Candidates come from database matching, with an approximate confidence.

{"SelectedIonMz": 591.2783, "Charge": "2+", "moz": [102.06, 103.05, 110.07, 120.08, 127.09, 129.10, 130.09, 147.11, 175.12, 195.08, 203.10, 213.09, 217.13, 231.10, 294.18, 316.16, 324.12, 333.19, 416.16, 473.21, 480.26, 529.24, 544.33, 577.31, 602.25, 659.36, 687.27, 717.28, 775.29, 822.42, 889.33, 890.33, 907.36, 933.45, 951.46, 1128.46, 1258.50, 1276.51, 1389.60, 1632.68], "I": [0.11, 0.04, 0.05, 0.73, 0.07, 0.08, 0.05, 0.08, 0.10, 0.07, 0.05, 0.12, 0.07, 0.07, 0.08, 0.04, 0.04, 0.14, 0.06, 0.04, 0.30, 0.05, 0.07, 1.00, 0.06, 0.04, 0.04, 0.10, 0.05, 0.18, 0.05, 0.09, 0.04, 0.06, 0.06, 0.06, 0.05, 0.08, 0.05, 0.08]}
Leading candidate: (ac)-STEYDHLFK
Confidence in the match: 0.99
Alternatives: n/a
Elemental formula: C54H76N12O18 | Mass error: +1.7 ppm | Explained intensity: 42% | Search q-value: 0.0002 | Taxon: Trypanosoma brucei | Measured neutral mass: 1180.542 Da | Residues whose order the peaks leave open: S1-T2, Y4-D5
Peak annotations: 102.06 a1, 110.07 imm(H), 120.08 imm(F), 129.10 y1-H2O, 130.09 y1-NH3, 147.11 y1, 203.10 a2, 213.09 b2-H2O, 231.10 b2, 294.18 y2, 416.16 int YDH, 529.24 int YDHL, 544.33 y4, 775.29 b6, 822.42 y6, 933.45 y7-H2O, 951.46 y7

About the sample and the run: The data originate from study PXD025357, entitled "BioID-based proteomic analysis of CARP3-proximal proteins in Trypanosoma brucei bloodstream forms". The sample originates from Trypanosoma brucei. The sample: material: cells; time: bloodstream form. The digesting enzyme was trypsin. Instrument | Q Exactive. Fragment peaks have been charge-reduced to 1+ wherever their charge could be determined.